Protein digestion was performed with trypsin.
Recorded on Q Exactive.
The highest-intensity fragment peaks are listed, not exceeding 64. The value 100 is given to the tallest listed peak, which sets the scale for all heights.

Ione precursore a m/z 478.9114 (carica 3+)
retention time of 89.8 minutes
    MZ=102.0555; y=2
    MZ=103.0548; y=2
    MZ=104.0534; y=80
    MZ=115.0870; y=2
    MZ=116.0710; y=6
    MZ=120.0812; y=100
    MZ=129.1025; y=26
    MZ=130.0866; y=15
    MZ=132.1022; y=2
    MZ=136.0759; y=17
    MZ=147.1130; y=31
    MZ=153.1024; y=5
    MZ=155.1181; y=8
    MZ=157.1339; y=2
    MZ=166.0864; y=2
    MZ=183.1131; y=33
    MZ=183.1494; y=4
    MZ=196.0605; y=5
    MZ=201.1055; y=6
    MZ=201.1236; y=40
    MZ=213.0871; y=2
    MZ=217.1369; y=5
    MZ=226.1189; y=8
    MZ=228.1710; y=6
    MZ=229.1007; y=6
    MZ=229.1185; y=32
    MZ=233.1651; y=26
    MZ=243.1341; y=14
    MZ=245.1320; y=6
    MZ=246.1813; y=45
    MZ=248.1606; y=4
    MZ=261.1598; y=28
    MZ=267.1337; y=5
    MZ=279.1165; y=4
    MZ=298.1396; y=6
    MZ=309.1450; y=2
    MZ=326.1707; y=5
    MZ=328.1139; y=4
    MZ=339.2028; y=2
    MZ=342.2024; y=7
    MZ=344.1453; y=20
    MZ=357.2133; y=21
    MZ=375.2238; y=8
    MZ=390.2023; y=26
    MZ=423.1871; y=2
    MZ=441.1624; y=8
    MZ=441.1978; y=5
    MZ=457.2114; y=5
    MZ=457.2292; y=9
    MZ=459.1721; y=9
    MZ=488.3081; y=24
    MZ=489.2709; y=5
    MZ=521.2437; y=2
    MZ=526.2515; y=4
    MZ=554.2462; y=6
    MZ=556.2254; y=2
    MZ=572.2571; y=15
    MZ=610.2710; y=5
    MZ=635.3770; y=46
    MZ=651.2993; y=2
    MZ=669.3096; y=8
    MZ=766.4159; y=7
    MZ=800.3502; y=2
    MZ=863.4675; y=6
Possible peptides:
1. LDLDDPMFLEVK - 0.99
Theoretical neutral mass: 1433.7112 Da | Share of listed intensity explained: 82% | Bond coverage: 10 of 11 | Neutral mass: 1433.712 Da
Matched peaks: imm E at 102.06, imm M at 104.05, imm F at 120.08, y1-H2O+ at 129.10, y1-NH3+ at 130.09, y1+ at 147.11, internal PM-CO at 201.11, a2+ at 201.12, internal DP at 213.09, y2-H2O+ at 228.17, internal PM at 229.10, b2+ at 229.12, internal FL-CO at 233.17, internal LE at 243.13, y2+ at 246.18, internal FL at 261.16, internal MF at 279.12, internal DDP at 328.11, b3+ at 342.20, internal DLD at 344.15, y3-H2O+ at 357.21, y3+ at 375.22, internal FLE at 390.20, internal LDDP at 441.20, b4+ at 457.23, internal DLDD at 459.17, y4+ at 488.31, internal FLEV at 489.27, internal MFLE at 521.24, b5-H2O+ at 554.25, b5+ at 572.26, y5+ at 635.38, b6-H2O+ at 651.30, b6+ at 669.31, y6+ at 766.42, b7+ at 800.35, y7+ at 863.47